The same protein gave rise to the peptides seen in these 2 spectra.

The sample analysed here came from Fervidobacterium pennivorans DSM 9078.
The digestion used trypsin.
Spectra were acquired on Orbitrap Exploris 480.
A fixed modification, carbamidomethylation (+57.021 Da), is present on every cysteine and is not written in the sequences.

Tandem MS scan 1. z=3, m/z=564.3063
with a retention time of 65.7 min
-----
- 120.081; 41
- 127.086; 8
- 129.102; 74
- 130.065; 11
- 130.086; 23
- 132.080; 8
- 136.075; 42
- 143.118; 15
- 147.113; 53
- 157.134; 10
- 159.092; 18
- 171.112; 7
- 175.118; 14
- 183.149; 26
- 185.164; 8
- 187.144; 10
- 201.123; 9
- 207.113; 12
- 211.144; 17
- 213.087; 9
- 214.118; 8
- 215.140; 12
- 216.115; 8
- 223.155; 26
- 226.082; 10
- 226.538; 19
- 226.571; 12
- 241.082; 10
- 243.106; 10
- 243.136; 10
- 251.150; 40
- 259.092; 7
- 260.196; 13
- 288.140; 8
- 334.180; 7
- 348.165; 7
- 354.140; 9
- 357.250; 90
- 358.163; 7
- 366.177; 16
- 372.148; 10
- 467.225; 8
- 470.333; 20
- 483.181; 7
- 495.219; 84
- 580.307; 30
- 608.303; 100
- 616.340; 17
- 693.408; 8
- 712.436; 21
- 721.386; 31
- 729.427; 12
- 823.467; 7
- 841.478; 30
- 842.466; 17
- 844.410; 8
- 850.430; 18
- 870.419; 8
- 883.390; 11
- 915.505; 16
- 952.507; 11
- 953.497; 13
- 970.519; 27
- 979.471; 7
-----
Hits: {"HIDEILEENQLPIK": "99%"}
Ions assigned:
-----
- 120.081; 41 [n/a]
- 127.086; 8 [n/a]
- 129.102; 74 [y1-H2O]
- 130.065; 11 [n/a]
- 130.086; 23 [y1-NH3]
- 132.080; 8 [n/a]
- 136.075; 42 [n/a]
- 143.118; 15 [n/a]
- 147.113; 53 [y1]
- 157.134; 10 [n/a]
- 159.092; 18 [n/a]
- 171.112; 7 [n/a]
- 175.118; 14 [n/a]
- 183.149; 26 [internal-LP-CO]
- 185.164; 8 [n/a]
- 187.144; 10 [n/a]
- 201.123; 9 [n/a]
- 207.113; 12 [n/a]
- 211.144; 17 [internal-LP]
- 213.087; 9 [n/a]
- 214.118; 8 [n/a]
- 215.140; 12 [internal-EI-CO]
- 216.115; 8 [n/a]
- 223.155; 26 [a2]
- 226.082; 10 [n/a]
- 226.538; 19 [n/a]
- 226.571; 12 [n/a]
- 241.082; 10 [internal-EE-H2O]
- 243.106; 10 [internal-NQ]
- 243.136; 10 [internal-EI]
- 251.150; 40 [b2]
- 259.092; 7 [internal-EE]
- 260.196; 13 [y2]
- 288.140; 8 [n/a]
- 334.180; 7 [n/a]
- 348.165; 7 [b3-H2O]
- 354.140; 9 [internal-ENQ-H2O]
- 357.250; 90 [y3]
- 358.163; 7 [internal-IDE]
- 366.177; 16 [b3]
- 372.148; 10 [internal-ENQ]
- 467.225; 8 [a4]
- 470.333; 20 [y4]
- 483.181; 7 [n/a]
- 495.219; 84 [b4]
- 580.307; 30 [a5]
- 608.303; 100 [b5]
- 616.340; 17 [n/a]
- 693.408; 8 [n/a]
- 712.436; 21 [y6]
- 721.386; 31 [b6]
- 729.427; 12 [n/a]
- 823.467; 7 [y7-H2O]
- 841.478; 30 [y7]
- 842.466; 17 [n/a]
- 844.410; 8 [n/a]
- 850.430; 18 [b7]
- 870.419; 8 [n/a]
- 883.390; 11 [n/a]
- 915.505; 16 [n/a]
- 952.507; 11 [y8-H2O]
- 953.497; 13 [y8-NH3]
- 970.519; 27 [y8]
- 979.471; 7 [b8]
-----

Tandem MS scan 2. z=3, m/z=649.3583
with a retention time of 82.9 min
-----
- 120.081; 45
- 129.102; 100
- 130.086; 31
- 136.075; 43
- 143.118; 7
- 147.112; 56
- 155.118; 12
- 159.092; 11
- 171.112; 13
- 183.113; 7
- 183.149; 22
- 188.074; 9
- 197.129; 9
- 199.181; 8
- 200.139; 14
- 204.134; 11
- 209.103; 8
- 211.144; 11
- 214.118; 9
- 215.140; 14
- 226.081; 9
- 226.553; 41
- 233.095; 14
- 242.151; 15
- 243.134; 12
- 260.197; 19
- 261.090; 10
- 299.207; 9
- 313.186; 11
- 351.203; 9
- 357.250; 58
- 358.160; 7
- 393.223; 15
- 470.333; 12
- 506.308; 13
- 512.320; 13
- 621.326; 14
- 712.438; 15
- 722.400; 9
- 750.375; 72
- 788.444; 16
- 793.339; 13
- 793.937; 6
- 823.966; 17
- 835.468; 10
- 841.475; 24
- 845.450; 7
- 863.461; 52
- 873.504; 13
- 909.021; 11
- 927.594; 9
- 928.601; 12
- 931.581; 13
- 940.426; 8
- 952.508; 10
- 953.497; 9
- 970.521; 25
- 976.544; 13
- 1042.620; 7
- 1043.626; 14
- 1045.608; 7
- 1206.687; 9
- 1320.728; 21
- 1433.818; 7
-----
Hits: {"AALHIDEILEENQLPIK": "99%"}
Ions assigned:
-----
- 120.081; 45 [n/a]
- 129.102; 100 [y1-H2O]
- 130.086; 31 [y1-NH3]
- 136.075; 43 [n/a]
- 143.118; 7 [n/a]
- 147.112; 56 [y1]
- 155.118; 12 [n/a]
- 159.092; 11 [n/a]
- 171.112; 13 [n/a]
- 183.113; 7 [n/a]
- 183.149; 22 [n/a]
- 188.074; 9 [n/a]
- 197.129; 9 [n/a]
- 199.181; 8 [n/a]
- 200.139; 14 [n/a]
- 204.134; 11 [n/a]
- 209.103; 8 [n/a]
- 211.144; 11 [n/a]
- 214.118; 9 [n/a]
- 215.140; 14 [n/a]
- 226.081; 9 [n/a]
- 226.553; 41 [n/a]
- 233.095; 14 [n/a]
- 242.151; 15 [n/a]
- 243.134; 12 [n/a]
- 260.197; 19 [y2]
- 261.090; 10 [n/a]
- 299.207; 9 [n/a]
- 313.186; 11 [n/a]
- 351.203; 9 [n/a]
- 357.250; 58 [y3]
- 358.160; 7 [internal-IDE]
- 393.223; 15 [b4]
- 470.333; 12 [y4]
- 506.308; 13 [b5]
- 512.320; 13 [n/a]
- 621.326; 14 [n/a]
- 712.438; 15 [y6]
- 722.400; 9 [n/a]
- 750.375; 72 [b7]
- 788.444; 16 [n/a]
- 793.339; 13 [n/a]
- 793.937; 6 [n/a]
- 823.966; 17 [n/a]
- 835.468; 10 [a8]
- 841.475; 24 [y7]
- 845.450; 7 [b8-H2O]
- 863.461; 52 [b8]
- 873.504; 13 [n/a]
- 909.021; 11 [n/a]
- 927.594; 9 [n/a]
- 928.601; 12 [n/a]
- 931.581; 13 [n/a]
- 940.426; 8 [n/a]
- 952.508; 10 [y8-H2O]
- 953.497; 9 [y8-NH3]
- 970.521; 25 [y8]
- 976.544; 13 [b9]
- 1042.620; 7 [n/a]
- 1043.626; 14 [n/a]
- 1045.608; 7 [n/a]
- 1206.687; 9 [n/a]
- 1320.728; 21 [n/a]
- 1433.818; 7 [n/a]
-----

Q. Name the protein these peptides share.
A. Serine--tRNA ligase (serS, H9U9M1).

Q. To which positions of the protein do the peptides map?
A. AALHIDEILEENQLPIK (238-254), HIDEILEENQLPIK (241-254).

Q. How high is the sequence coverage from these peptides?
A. Sequence coverage is 4% (17 of 426 residues).